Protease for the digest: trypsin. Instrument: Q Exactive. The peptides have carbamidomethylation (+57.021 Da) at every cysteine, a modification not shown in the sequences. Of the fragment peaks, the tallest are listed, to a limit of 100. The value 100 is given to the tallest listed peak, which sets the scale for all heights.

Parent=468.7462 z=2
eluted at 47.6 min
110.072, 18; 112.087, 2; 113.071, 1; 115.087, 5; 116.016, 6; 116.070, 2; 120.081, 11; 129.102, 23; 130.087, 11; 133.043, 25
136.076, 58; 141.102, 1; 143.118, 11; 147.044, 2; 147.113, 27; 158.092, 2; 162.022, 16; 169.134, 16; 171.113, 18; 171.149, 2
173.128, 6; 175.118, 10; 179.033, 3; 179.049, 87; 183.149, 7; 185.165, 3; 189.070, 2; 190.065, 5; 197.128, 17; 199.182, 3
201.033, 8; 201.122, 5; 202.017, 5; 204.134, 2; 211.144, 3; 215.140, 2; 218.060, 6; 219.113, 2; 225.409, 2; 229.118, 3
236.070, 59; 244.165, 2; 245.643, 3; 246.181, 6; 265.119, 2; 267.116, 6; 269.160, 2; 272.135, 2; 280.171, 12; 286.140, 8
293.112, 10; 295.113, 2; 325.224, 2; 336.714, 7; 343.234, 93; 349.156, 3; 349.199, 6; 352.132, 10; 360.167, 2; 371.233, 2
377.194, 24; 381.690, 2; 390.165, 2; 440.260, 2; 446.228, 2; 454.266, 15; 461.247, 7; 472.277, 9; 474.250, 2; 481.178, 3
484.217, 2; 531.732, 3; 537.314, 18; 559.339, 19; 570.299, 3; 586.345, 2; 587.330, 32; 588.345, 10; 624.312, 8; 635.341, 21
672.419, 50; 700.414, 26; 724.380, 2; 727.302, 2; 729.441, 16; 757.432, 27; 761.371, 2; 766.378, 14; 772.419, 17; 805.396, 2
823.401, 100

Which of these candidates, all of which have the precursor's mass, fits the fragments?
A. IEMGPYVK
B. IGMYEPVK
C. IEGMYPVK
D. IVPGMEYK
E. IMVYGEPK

B, i.e. IGMYEPVK. Number of matched b and y ions: 3 for A, 8 for B, 4 for C, 2 for D and 3 for E.

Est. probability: 99%
Interpreted peaks: 129.10 y(1)-H2O | 130.09 y(1)-NH3 | 136.08 immonium Y | 143.12 a(2) | 147.11 y(1) | 171.11 b(2) | 246.18 y(2) | 325.22 y(3)-H2O | 343.23 y(3) | 352.13 internal GMY | 390.17 internal YEP | 454.27 y(4)-H2O | 472.28 y(4) | 481.18 internal GMYE | 635.34 y(5) | 766.38 y(6) | 805.40 y(7)-H2O | 823.40 y(7)